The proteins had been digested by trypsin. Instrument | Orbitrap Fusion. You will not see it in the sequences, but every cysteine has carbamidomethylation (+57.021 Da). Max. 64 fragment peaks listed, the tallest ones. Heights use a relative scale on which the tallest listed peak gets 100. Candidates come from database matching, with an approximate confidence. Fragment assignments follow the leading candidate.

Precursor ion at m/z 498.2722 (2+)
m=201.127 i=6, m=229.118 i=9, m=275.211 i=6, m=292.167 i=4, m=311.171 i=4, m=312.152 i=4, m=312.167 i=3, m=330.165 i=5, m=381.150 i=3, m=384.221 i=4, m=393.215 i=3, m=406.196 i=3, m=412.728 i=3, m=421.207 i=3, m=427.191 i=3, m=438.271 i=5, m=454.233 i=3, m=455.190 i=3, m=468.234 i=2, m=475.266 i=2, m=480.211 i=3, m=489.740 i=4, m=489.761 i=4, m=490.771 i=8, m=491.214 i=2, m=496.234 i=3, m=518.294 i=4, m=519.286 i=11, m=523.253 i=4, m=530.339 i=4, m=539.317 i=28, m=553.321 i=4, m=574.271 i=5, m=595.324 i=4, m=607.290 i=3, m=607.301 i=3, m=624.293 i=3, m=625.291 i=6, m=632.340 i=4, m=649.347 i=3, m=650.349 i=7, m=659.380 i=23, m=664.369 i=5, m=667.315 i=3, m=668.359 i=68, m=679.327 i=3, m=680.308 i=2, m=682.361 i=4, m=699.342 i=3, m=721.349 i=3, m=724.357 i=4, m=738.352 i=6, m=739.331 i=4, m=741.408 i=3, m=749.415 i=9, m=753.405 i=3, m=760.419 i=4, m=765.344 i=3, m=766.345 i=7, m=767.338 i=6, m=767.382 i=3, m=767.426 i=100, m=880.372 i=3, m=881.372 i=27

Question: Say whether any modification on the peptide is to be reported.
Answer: None to report.

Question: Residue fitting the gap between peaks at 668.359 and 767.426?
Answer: Gap 99.067: valine (V), residue mass 99.068.

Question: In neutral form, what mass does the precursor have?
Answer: 994.530 Da, which is the difference m/z − 1.00728 multiplied by 2.

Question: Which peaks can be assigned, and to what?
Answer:
y_2: 275.211
y_3: 438.271
y_4: 539.317
y_5: 668.359
y_6: 767.426
y_6^2: 384.221
b_2: 229.118
b_6: 721.349
y_5-H2O: 650.349
y_6-H2O: 749.415
a_2: 201.127
precursor-NH3^2: 489.761
YK internal: 292.167
VET internal: 330.165
TYK internal: 393.215

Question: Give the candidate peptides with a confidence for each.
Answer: DIVETYKK [99%]

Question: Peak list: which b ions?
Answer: b2 and b6.